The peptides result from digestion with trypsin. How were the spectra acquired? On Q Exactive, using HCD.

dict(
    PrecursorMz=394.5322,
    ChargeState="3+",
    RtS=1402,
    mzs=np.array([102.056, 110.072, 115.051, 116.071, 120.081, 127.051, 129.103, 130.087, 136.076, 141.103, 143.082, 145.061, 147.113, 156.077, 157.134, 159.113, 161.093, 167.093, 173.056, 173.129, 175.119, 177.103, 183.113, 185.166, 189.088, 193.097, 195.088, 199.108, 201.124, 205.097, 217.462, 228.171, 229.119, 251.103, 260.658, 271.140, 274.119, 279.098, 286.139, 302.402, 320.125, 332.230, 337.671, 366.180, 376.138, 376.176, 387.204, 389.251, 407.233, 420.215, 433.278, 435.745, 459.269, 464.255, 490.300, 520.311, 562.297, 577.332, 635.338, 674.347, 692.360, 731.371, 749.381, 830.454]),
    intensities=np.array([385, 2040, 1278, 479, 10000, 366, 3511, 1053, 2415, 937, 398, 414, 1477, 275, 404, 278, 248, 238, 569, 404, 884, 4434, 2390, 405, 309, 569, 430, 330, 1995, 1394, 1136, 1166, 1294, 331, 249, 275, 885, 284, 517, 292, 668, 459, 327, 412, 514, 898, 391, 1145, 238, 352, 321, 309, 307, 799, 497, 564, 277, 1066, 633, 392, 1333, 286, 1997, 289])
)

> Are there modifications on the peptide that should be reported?
Yes, namely a diglycine remnant of ubiquitin on K9.

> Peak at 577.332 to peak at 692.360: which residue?
Taking the difference yields 115.028, in agreement with aspartate (D), residue mass 115.027.

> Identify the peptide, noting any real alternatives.
LDGFGDSTK(gg)K
Assignment confidence: 99%

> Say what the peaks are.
{"imm F": 120.08, "y1-H2O": 129.10, "y6": 749.38, "a2": 201.12, "y1": 147.11, "y5": 692.36, "b2": 229.12, "y2": 389.25, "y4": 577.33, "y1-NH3": 130.09, "internal DGF": 320.13, "b3": 286.14, "y3": 490.30, "y5-H2O": 674.35, "y6-H2O": 731.37}

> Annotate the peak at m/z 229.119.
m/z 229.119 corresponds to b2, i.e. the first 2 residues (LD), charge 1+.

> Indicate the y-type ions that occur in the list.
y1, y2, y3, y4, y5 and y6.

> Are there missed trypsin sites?
None were missed.